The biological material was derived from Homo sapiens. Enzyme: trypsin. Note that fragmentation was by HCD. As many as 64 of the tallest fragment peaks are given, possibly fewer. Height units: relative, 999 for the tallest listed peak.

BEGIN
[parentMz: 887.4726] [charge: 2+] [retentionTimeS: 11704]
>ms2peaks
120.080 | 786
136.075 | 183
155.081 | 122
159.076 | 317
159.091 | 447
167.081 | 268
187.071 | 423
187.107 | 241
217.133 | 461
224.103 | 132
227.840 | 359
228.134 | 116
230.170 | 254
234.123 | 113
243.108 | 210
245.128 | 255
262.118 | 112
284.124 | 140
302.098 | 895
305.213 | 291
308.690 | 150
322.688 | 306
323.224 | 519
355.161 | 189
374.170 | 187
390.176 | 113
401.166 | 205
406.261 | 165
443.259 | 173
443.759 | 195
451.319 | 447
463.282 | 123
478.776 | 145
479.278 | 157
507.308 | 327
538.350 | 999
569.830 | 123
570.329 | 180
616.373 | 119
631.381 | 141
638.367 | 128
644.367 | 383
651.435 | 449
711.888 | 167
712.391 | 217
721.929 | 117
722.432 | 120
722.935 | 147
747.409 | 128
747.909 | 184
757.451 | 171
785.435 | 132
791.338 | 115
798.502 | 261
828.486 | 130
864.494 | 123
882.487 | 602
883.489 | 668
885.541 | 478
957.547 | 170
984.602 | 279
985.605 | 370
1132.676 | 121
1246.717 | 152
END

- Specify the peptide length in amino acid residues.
  It has 13 residues.

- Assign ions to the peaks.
  y1 +K[TMTpro]: 451.319
y2 +S: 538.350
y3 +I: 651.435
y4 +F: 798.502
y5 +S: 885.541
y6 +V: 984.602
b2 +DA: 187.071
b3 +D: 302.098
b4 +V: 401.166
y11-H2O++: 785.435
a2: 159.076
int QNF: 390.176
imm(F): 120.080
whole tag: 305.213

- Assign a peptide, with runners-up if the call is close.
    DADVQNFVSFISK[TMTpro]: 99%

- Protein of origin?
  Enoyl-CoA delta isomerase 1, mitochondrial (ECI1, P42126), residues 271 to 283.

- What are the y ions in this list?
  y1, y2, y3, y4, y5 and y6.

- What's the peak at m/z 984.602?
  The signal at m/z 984.602 is annotated y6: the last 6 residues (VSFISK), charge 1+.